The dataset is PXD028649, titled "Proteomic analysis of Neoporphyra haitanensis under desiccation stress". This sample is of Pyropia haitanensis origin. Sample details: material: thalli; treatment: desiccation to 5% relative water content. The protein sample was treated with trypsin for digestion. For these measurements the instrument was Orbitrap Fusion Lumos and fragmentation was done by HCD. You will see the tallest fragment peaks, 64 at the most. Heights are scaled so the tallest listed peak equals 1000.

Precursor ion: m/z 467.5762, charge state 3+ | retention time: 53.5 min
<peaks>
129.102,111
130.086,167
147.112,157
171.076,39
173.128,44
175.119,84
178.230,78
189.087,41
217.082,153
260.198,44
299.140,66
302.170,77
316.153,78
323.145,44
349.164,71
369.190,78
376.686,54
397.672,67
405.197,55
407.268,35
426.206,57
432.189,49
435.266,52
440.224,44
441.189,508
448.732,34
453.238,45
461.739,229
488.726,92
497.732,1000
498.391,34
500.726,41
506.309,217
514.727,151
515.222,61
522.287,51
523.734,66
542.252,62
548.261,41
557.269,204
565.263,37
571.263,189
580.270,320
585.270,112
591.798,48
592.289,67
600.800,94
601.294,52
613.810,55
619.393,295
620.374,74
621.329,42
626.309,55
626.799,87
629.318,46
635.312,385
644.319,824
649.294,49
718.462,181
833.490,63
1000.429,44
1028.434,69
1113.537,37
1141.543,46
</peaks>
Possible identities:
#1 ISNLSQVVDFIK, carrying a calcium ion in place of two protons (+37.947 Da) at an undetermined site (very weak)
Observed mass: 1399.707 Da
Identified fragments: y1-H2O = 129.102, y1-NH3 = 130.086, y1 = 147.112, a2 = 173.128, y2 = 260.198, y3 = 407.268, y10-H2O^2+ = 591.798, y10-NH3^2+ = 592.289, y10^2+ = 600.800, b6-NH3 = 626.309, y11-H2O^2+ = 635.312, y11^2+ = 644.319